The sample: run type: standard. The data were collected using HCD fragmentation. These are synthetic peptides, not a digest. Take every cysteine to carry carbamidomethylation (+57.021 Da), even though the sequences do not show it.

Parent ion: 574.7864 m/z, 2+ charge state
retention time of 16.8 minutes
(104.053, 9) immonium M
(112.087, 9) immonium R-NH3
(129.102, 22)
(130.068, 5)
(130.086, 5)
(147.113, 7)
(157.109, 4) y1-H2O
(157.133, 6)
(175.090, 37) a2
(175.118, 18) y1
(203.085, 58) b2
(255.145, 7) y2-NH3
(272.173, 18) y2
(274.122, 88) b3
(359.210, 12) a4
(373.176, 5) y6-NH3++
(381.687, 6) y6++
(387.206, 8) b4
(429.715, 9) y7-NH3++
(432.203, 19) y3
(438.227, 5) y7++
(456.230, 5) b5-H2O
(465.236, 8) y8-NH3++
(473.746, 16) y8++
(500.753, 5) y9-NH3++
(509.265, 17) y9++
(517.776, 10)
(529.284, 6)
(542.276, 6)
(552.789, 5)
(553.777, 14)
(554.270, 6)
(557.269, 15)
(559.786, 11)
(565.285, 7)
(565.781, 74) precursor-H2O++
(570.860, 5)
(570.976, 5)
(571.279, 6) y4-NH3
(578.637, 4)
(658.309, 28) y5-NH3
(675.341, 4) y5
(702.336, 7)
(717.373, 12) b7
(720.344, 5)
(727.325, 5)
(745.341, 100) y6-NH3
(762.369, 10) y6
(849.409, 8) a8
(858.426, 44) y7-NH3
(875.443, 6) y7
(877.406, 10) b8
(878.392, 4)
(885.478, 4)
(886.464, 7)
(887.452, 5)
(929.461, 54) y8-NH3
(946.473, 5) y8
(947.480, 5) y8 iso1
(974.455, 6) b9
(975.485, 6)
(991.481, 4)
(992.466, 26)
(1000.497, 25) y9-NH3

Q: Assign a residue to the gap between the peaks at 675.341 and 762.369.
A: A gap of 87.028 fits serine (S), residue mass 87.032.

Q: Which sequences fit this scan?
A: MAALSSRCPR (0.99)

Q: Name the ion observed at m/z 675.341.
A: The annotation at m/z 675.341 is y5, which stands for the last 5 residues (SRCPR), charge 1+.

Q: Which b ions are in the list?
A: b2, b3, b4, b7, b8 and b9.

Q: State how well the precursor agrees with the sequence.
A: Error in ppm: -0.7 (calculated m/z 574.7868).

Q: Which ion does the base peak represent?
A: The annotation at m/z 745.341 is y6-NH3, which stands for the last 6 residues (SSRCPR), charge 1+ after loss of ammonia.